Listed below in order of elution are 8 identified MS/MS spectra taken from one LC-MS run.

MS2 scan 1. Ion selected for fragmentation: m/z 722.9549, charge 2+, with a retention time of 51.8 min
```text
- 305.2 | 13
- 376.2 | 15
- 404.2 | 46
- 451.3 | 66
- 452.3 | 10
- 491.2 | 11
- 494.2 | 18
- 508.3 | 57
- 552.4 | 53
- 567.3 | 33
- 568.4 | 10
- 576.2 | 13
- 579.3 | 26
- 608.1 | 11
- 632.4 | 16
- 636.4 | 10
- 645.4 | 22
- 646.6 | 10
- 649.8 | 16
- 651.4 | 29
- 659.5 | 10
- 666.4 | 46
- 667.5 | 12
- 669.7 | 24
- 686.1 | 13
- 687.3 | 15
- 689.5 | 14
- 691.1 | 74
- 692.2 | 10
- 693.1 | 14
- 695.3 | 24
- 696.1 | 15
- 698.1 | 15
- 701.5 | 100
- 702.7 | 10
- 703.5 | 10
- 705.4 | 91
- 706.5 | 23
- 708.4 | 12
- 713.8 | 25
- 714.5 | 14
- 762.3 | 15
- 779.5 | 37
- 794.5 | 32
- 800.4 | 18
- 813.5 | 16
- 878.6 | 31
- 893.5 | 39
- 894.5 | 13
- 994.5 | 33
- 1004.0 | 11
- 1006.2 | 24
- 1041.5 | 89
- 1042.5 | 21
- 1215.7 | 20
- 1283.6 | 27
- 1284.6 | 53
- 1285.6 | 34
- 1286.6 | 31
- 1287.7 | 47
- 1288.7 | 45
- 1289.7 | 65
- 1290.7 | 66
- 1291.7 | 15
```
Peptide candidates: {"[TMTpro]-VYVQVTK[TMTpro]": 0.99}
Mods: a TMTpro tag on the N-terminus and a TMTpro tag on K7 | Precursor mass error: +0.4 ppm | Bond coverage: 6 of 6 | Source protein: Intermembrane lipid transfer protein VPS13D (VPS13D, Q5THJ4) | Precursor neutral mass: 1443.895 Da
Fragment matches:
mz,ion
376.2,a(1)
404.2,b(1)
451.3,y(1)
452.3,y(1) 13C
552.4,y(2)
567.3,b(2)
568.4,b(2) 13C
651.4,y(3)
666.4,b(3)
667.5,b(3) 13C
713.8,p-H2O^2
779.5,y(4)
794.5,b(4)
878.6,y(5)
893.5,b(5)
894.5,b(5) 13C
994.5,b(6)
1041.5,y(6)
1042.5,y(6) 13C

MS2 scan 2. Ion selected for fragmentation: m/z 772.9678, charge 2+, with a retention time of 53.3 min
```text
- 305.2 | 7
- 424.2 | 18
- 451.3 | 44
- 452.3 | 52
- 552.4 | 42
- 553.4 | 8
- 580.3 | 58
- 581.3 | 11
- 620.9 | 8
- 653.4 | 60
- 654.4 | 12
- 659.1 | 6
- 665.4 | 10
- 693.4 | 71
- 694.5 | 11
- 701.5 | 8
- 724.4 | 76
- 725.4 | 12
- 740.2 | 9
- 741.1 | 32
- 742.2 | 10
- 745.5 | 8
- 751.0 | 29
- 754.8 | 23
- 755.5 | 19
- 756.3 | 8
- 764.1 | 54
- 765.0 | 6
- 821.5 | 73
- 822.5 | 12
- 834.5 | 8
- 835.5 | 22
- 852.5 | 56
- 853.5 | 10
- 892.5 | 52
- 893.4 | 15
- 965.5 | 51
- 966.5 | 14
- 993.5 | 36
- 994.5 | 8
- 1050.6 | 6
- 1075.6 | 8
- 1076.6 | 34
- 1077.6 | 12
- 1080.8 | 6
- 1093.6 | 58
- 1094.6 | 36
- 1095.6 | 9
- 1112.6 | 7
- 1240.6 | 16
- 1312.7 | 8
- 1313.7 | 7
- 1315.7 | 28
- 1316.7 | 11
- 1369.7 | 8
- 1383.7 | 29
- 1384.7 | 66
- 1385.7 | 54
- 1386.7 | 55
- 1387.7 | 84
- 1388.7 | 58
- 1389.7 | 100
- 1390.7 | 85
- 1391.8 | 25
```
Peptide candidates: {"[TMTpro]-FQLQATTK[TMTpro]": 0.99}
Mods: a TMTpro tag on the N-terminus and a TMTpro tag on K8 | Precursor mass error: -0.6 ppm | Bond coverage: 7 of 7 | Source protein: Neural cell adhesion molecule L1 (L1CAM, P32004) | Precursor neutral mass: 1543.921 Da
Fragment matches:
mz,ion
424.2,a(1)
451.3,y(1)
452.3,b(1)
552.4,y(2) or a(2)
580.3,b(2)
581.3,b(2) 13C
653.4,y(3)
654.4,y(3) 13C
665.4,a(3)
693.4,b(3)
694.5,b(3) 13C
724.4,y(4)
725.4,y(4) 13C
764.1,p-H2O^2
821.5,b(4)
822.5,b(4) 13C
834.5,y(5)-H2O
835.5,y(5)-NH3
852.5,y(5)
853.5,y(5) 13C
892.5,b(5)
893.4,b(5) 13C
965.5,y(6)
966.5,y(6) 13C
993.5,b(6)
994.5,b(6) 13C
1075.6,y(7)-H2O
1076.6,b(7)-H2O or y(7)-NH3
1093.6,y(7)

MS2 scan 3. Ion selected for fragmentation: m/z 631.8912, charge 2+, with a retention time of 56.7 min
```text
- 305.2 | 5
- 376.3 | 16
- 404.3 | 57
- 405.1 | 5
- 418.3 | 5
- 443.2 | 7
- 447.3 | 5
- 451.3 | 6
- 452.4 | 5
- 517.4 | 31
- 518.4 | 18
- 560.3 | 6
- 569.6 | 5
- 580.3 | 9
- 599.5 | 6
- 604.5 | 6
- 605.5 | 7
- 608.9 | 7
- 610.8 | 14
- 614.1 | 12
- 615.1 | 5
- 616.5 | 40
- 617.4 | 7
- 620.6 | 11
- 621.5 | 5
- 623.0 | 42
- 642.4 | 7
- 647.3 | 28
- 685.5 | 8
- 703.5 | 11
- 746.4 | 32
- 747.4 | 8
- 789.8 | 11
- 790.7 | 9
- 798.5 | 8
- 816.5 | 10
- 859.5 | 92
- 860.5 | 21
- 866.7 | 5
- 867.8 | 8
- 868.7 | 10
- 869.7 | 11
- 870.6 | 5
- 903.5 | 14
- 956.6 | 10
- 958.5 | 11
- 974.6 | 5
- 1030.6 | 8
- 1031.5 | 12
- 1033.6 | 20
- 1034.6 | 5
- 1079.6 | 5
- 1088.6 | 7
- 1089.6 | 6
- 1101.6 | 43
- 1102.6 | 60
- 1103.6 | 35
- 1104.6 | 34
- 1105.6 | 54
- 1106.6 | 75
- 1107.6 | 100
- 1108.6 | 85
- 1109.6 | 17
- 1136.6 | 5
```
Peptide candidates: {"[TMTpro]-VLVSLSAGGR": 0.99}
Mods: a TMTpro tag on the N-terminus | Precursor mass error: -0.0 ppm | Bond coverage: 9 of 9 | Source protein: Annexin A4 (ANXA4, P09525) | Precursor neutral mass: 1261.768 Da
Fragment matches:
mz,ion
376.3,a(1)
404.3,b(1)
405.1,b(1) 13C
447.3,y(5)
517.4,b(2)
560.3,y(6)
616.5,b(3)
617.4,b(3) 13C
623.0,p-H2O^2
647.3,y(7)
685.5,b(4)-H2O
703.5,b(4)
746.4,y(8)
747.4,y(8) 13C
798.5,b(5)-H2O
816.5,b(5)
859.5,y(9)
860.5,y(9) 13C
903.5,b(6)
956.6,b(7)-H2O
974.6,b(7)
1031.5,b(8)
1088.6,b(9)
1089.6,b(9) 13C

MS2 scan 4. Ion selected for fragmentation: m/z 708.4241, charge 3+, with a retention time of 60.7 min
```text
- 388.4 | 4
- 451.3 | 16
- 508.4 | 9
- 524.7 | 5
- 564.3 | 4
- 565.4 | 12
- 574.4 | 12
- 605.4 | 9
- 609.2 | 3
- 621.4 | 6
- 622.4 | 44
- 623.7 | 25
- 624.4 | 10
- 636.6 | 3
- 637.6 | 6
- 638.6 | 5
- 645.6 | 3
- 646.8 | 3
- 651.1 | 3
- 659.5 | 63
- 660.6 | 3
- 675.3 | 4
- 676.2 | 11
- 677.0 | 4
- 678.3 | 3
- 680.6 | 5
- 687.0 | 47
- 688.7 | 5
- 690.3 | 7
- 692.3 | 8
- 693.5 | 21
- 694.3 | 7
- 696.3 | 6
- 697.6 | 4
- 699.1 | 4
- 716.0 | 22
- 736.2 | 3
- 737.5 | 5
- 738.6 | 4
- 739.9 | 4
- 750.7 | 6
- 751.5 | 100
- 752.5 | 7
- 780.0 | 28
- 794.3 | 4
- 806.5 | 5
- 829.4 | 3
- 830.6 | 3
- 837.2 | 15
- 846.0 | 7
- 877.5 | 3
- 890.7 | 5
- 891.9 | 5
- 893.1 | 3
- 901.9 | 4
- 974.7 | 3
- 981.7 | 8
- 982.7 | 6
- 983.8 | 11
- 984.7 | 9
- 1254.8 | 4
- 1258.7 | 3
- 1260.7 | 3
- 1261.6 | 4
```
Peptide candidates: {"[TMTpro]-QHGPPNIVVAIAGNK[TMTpro]": 0.99}
Mods: a TMTpro tag on the N-terminus and a TMTpro tag on K15 | Precursor mass error: -0.2 ppm | Bond coverage: 8 of 14 | Source protein: Ras-related protein Rab-22A (RAB22A, Q9UL26) | Precursor neutral mass: 2122.250 Da
Fragment matches:
mz,ion
451.3,y(1)
565.4,y(2)
574.4,b(8)^2
605.4,y(3)-NH3
622.4,y(3)
623.7,b(9)^2
659.5,b(10)^2
676.2,y(4)-NH3
693.5,y(4)
694.3,y(4) 13C
716.0,b(11)^2
751.5,b(12)^2
780.0,b(13)^2
806.5,y(5)
837.2,b(14)^2
846.0,y(14)^2
877.5,y(6)

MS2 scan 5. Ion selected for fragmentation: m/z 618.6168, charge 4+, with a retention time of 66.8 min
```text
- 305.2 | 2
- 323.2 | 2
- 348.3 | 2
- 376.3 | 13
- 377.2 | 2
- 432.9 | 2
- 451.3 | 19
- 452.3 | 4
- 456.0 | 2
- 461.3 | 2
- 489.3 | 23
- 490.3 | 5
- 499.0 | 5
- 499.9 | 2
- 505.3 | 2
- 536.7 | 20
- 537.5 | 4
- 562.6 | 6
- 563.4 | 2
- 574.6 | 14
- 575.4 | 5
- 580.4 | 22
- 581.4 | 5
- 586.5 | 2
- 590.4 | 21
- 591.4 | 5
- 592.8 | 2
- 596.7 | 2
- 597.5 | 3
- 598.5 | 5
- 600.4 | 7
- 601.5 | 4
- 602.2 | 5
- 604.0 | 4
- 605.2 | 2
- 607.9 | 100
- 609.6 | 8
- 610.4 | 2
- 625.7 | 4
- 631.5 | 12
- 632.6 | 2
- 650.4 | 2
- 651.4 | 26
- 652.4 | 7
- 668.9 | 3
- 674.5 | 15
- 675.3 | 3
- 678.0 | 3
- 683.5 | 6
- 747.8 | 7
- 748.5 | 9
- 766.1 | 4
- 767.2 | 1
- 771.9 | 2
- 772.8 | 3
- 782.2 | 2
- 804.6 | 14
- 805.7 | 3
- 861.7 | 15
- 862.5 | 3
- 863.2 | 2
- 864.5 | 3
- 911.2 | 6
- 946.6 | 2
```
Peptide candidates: {"[TMTpro]-K[TMTpro]GGSWIQEINVAEK[TMTpro]": 0.99}
Mods: a TMTpro tag on the N-terminus, a TMTpro tag on K1 and a TMTpro tag on K14 | Precursor mass error: +0.6 ppm | Bond coverage: 7 of 13 | Source protein: DNA-dependent protein kinase catalytic subunit (PRKDC, P78527) | Precursor neutral mass: 2470.438 Da
Fragment matches:
mz,ion
451.3,y(1)
452.3,y(1) 13C
489.3,y(6)^2
580.4,y(2)
581.4,y(2) 13C
607.9,b(11)^3
651.4,y(3)
652.4,y(3) 13C
674.5,y(9)^2 or b(7)-H2O^2
683.5,b(7)^2
804.6,b(9)^2
861.7,b(10)^2
864.5,y(5)
911.2,b(11)^2

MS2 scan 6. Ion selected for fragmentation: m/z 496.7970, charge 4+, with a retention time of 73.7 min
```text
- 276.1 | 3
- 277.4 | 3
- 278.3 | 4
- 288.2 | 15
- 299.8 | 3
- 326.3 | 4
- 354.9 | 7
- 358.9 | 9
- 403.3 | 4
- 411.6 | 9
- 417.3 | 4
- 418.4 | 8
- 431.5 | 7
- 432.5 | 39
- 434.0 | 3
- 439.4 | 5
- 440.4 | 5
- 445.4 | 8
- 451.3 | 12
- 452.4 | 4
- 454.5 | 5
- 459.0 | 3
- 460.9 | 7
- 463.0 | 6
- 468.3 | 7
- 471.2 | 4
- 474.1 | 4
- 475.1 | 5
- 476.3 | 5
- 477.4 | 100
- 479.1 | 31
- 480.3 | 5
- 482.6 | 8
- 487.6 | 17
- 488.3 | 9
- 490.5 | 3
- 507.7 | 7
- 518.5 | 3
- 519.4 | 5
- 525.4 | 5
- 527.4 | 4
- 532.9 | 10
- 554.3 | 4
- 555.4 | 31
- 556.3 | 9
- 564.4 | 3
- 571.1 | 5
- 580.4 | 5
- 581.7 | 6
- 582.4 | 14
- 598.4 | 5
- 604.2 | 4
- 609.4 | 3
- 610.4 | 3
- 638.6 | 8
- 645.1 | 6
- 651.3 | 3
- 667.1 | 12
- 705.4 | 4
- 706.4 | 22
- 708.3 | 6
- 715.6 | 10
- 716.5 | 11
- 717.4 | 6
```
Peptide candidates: {"[TMTpro]-LHPGLLEVLGPHLER": 0.99}
Mods: a TMTpro tag on the N-terminus | Precursor mass error: -0.1 ppm | Bond coverage: 8 of 14 | Source protein: Torsin-3A (TOR3A, Q9H497) | Precursor neutral mass: 1983.159 Da
Fragment matches:
mz,ion
411.6,y(7)^2 or b(5)^2
417.3,y(3)
418.4,b(1)
477.4,y(13)^3
532.9,b(7)^2
554.3,y(4)
555.4,b(2)
556.3,b(2) 13C
651.3,y(5)
667.1,y(12)^2
708.3,y(6)
715.6,y(13)^2

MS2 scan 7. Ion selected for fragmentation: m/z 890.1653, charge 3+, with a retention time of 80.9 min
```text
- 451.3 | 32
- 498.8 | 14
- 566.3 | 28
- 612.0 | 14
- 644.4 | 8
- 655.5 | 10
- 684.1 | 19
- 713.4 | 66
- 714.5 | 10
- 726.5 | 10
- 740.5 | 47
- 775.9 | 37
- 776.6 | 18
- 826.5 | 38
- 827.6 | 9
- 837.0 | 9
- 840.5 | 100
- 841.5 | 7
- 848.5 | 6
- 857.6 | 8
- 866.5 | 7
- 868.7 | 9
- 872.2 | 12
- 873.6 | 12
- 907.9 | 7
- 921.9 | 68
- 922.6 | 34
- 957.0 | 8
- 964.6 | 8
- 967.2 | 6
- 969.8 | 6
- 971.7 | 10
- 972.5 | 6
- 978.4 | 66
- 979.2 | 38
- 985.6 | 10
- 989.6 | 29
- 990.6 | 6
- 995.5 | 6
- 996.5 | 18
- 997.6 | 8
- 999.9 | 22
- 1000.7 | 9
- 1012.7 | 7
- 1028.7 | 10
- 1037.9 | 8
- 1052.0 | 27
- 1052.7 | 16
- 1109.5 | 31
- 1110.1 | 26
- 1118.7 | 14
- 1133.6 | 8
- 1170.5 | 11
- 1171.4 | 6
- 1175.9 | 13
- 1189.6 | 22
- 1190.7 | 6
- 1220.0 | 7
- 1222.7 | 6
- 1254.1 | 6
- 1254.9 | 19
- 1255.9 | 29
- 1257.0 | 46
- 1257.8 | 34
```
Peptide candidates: {"[TMTpro]-K[TMTpro]MGAPESGLAEYLFDK[TMTpro]": 0.99}
Mods: a TMTpro tag on the N-terminus, a TMTpro tag on K1 and a TMTpro tag on K16 | Precursor mass error: -0.9 ppm | Bond coverage: 11 of 15 | Source protein: Ferritin heavy chain (FTH1, P02794) | Precursor neutral mass: 2667.474 Da
Fragment matches:
mz,ion
451.3,y(1)
498.8,b(4)^2
566.3,y(2)
612.0,b(6)^2
655.5,b(7)^2
684.1,b(8)^2
713.4,y(3)
714.5,y(3) 13C
740.5,b(9)^2
775.9,b(10)^2
826.5,y(4)
827.6,y(4) 13C
837.0,y(12)^2
840.5,a(2) or b(11)^2
921.9,b(12)^2
978.4,b(13)^2
989.6,y(5)
990.6,y(5) 13C
996.5,b(4)
997.6,b(4) 13C
1052.0,b(14)^2
1109.5,b(15)^2
1118.7,y(6)
1189.6,y(7)
1190.7,y(7) 13C
1222.7,b(6)

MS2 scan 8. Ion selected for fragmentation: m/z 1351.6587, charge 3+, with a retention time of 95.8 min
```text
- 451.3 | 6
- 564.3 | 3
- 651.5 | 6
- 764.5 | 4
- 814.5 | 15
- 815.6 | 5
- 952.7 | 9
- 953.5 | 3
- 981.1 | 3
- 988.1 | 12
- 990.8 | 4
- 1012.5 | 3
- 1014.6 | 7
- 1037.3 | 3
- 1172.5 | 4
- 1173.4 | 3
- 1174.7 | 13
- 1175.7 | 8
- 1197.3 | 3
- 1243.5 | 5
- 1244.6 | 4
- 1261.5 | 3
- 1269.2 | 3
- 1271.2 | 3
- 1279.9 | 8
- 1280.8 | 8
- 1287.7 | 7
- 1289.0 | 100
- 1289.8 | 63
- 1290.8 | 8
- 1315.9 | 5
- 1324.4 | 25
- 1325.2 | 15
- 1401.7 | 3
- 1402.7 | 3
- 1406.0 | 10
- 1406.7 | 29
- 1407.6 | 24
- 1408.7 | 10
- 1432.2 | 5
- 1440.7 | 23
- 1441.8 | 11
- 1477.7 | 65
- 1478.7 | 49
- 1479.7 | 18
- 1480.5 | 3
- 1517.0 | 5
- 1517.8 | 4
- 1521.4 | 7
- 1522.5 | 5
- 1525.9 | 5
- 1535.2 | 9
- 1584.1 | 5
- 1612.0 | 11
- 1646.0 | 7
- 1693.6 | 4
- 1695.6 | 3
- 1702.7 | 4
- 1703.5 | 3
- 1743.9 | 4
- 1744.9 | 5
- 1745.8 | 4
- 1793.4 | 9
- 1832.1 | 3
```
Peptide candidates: {"[TMTpro]-SSWVM[Oxidation]TC[Carbamidomethyl]AYAPSGNFVAC[Carbamidomethyl]GGLDNIC[Carbamidomethyl]SIYSLK[TMTpro]": 0.99}
Mods: a TMTpro tag on the N-terminus, oxidation on M5, carbamidomethylation on C7, carbamidomethylation on C18, carbamidomethylation on C25 and a TMTpro tag on K31 | Precursor mass error: +2.6 ppm | Bond coverage: 17 of 30 | Source protein: Guanine nucleotide-binding protein G(I)/G(S)/G(T) subunit beta-2 (GNB2, P62879) | Precursor neutral mass: 4051.954 Da
Fragment matches:
mz,ion
564.3,y(2)
651.5,y(3)
764.5,b(4)
814.5,y(4)
952.7,y(14)^2
988.1,y(15)^2
1012.5,b(6)
1014.6,y(6)
1172.5,b(7)
1173.4,b(7) 13C
1174.7,y(7)
1175.7,y(7) 13C
1243.5,b(8)
1244.6,b(8) 13C
1269.2,b(21)^2
1279.9,y(21)-H2O^2
1287.7,y(8)
1289.0,y(21)^2
1324.4,y(22)^2
1401.7,y(9)
1402.7,y(9) 13C
1406.0,y(23)^2
1406.7,b(9)
1407.6,b(9) 13C
1477.7,b(10)
1478.7,b(10) 13C
1521.4,y(25)^2
1612.0,y(11)-H2O or b(27)-NH3^2
1743.9,y(13)
1744.9,y(13) 13C

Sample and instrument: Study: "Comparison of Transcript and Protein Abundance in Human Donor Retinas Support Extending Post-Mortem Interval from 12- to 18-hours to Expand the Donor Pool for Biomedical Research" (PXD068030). Sample species: Homo sapiens. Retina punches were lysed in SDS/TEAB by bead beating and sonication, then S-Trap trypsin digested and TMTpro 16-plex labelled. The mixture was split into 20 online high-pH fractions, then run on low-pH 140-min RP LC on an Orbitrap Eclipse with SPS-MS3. Sample conditions: material: retina (macular punch inferior to fovea); mixed in multiplex: post-mortem interval 12 h and 18 h, 7 donors; fraction: high pH fraction 32% acetonitrile. Proteins were cut into peptides with trypsin. Fragment spectra were generated by CID and measured on Orbitrap Eclipse. Fragment tolerance: 0.5 m/z.